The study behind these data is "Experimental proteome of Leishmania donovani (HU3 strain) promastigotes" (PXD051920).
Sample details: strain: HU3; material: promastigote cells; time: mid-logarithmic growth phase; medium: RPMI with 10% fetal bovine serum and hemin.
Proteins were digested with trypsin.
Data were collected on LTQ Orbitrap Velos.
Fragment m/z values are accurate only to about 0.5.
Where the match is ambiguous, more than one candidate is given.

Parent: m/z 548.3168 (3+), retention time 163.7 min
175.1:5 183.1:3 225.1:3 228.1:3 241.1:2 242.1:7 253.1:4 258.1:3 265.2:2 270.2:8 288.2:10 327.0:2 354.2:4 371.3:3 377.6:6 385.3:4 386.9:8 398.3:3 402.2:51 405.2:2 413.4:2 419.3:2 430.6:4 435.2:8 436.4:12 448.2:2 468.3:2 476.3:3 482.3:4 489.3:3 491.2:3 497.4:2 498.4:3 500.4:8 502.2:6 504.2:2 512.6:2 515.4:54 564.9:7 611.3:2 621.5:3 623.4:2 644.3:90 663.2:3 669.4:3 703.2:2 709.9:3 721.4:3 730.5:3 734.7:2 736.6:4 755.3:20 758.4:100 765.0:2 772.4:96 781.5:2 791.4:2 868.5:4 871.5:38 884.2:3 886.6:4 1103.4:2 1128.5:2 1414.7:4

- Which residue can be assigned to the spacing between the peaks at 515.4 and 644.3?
  Observed 128.9, residue mass 129.0, matched to glutamate (E).

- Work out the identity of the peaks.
  758.4: b(6)
772.4: y(6)
644.3: y(5)
515.4: y(4)
402.2: y(3)
871.5: b(7)
755.3: y(6)-NH3
436.4: b(7)^2
288.2: y(2)
435.2: y(7)-NH3^2
500.4: b(8)^2
386.9: y(6)^2
242.1: a(2)
564.9: b(9)^2
175.1: y(1)
253.1: b(2)-NH3
868.5: y(7)-NH3
385.3: y(3)-NH3
621.5: b(10)^2
1128.5: b(9)
497.4: y(4)-H2O

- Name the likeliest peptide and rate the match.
  LRPYDIIQELNLR
Match probability: 99%
Other contenders: -

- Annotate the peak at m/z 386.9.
  m/z 386.9 is due to y(6)^2, that is, the last 6 residues (QELNLR), charge 2+.